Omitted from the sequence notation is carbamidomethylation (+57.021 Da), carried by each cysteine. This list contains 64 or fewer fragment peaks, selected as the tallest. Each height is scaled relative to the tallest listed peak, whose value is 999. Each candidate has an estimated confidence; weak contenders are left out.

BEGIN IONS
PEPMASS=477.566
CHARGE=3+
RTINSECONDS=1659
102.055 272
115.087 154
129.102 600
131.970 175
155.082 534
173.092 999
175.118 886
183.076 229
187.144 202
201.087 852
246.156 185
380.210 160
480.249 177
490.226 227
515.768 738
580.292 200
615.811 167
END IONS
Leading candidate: EAAEAAEAERIDR - confident
Modifications: none
Theoretical neutral mass: 1429.6797 Da
Backbone bonds with an ion: 6 of 12
Order taken from the database: E1-A2, A6-E7, A8-D12
Interpreted peaks:
102.055 → a1
173.092 → a2
175.118 → y1
183.076 → b2-H2O
201.087 → b2
380.210 → y6(2+)
480.249 → y8(2+)
515.768 → y9(2+)
580.292 → y10(2+)
615.811 → y11(2+)

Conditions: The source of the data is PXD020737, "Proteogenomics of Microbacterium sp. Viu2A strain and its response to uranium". Source species: Microbacterium sp. Digestion enzyme: trypsin. Mass spectrometer: Q Exactive HF.